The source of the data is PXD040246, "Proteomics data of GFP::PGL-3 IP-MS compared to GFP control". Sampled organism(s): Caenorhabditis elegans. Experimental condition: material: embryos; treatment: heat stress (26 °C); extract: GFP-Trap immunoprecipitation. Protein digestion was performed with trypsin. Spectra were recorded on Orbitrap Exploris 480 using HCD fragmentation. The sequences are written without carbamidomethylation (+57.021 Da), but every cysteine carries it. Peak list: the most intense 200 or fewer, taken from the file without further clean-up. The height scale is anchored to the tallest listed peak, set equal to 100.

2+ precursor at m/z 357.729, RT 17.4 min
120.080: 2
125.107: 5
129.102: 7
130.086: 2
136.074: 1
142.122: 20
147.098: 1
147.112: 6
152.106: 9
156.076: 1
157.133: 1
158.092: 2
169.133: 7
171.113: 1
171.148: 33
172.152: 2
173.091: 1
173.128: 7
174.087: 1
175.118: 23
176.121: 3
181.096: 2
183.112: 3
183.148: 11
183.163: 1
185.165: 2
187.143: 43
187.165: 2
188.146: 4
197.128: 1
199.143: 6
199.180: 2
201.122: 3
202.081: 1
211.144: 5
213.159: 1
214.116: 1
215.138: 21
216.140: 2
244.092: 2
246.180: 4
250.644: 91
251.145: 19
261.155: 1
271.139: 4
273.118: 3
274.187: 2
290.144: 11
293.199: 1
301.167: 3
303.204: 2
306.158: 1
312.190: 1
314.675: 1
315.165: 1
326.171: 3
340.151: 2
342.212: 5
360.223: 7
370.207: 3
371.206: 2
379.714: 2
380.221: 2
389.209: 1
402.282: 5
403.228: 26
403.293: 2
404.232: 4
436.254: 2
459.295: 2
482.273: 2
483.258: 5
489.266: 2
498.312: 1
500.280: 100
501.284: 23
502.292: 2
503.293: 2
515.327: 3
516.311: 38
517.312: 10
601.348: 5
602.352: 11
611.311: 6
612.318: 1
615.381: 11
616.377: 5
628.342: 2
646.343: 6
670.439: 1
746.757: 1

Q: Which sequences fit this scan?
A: VVGVGGVK (prob. 99%)

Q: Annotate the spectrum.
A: y1-H2O 129.102; y1-NH3 130.086; y1 147.112; a2 171.148; a2 M+1 172.152; b2 199.143; y2 246.180; y3 303.204; y4-H2O 342.212; y4 360.223; y5 459.295; y6 516.311; y6 M+1 517.312; y7 615.381

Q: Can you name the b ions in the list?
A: b2.

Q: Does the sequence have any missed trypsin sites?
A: No.

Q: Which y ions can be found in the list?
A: y1, y2, y3, y4, y5, y6 and y7.